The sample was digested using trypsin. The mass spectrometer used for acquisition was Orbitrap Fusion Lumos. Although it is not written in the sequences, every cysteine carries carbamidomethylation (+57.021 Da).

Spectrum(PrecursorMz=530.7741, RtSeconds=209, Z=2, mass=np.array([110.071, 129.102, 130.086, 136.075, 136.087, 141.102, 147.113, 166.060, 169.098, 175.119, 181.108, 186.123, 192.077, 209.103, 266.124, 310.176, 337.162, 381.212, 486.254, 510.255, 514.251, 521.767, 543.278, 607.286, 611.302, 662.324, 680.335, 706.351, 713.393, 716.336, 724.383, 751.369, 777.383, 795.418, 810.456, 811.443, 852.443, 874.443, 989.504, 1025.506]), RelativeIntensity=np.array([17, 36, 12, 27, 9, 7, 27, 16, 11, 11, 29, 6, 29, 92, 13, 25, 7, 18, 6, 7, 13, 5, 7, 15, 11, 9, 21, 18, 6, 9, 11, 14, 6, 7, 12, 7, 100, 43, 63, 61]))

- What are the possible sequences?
  #1 AHGALTEAYK (near certain)

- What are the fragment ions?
  - y1, 147.113
- y2, 310.176
- y3, 381.212
- y4, 510.255
- y5, 611.302
- y6, 724.383
- y7, 795.418
- y8, 852.443
- y9, 989.504
- b2, 209.103
- b3, 266.124
- b4, 337.162
- b7, 680.335
- b8, 751.369
- y1-H2O, 129.102
- y1-NH3, 130.086
- y9-H2O^2, 486.254
- b7-H2O, 662.324
- a2, 181.108
- prec-H2O^2, 521.767
- imm. H, 110.071
- imm. Y, 136.075